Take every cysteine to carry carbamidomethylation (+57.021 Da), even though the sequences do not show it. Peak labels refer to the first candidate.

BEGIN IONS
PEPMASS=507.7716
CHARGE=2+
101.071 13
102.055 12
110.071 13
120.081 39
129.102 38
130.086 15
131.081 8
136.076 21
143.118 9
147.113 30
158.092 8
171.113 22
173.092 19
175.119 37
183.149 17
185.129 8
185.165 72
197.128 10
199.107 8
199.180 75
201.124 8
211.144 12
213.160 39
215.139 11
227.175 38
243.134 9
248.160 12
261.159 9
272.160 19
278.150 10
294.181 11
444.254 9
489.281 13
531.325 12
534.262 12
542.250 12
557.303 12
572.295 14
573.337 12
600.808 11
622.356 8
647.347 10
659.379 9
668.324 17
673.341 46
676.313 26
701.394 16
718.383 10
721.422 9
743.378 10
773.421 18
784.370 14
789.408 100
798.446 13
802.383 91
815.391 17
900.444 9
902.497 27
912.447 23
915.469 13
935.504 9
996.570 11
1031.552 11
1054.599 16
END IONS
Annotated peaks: 102.055 (E immonium), 158.092 (y1-NH3), 175.119 (y1), 185.165 (a2), 213.160 (b2), 572.295 (y5), 673.341 (y6), 784.370 (y7-H2O), 802.383 (y7), 915.469 (y8)
Leading candidate: VLETGPGWR [99%]
Molecular formula: C46H71N13O13; Calculated mass: 1013.5294 Da; Share of listed intensity explained: 27%; Bond coverage: 5 of 8; Order taken from the database: G5-W8

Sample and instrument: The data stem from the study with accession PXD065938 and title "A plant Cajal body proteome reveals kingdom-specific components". In terms of species, the sample is from Nicotiana benthamiana. Recorded for this sample: material: leaf nuclear fractions and isolated Cajal bodies; extract: fluorescence-activated sorted nuclei and particles, crosslink reversed; method: label-free, Orbitrap Exploris 480, top20 HCD; pooled peak list. The proteins had been digested by trypsin. Note that fragments of known charge are reported as if singly charged.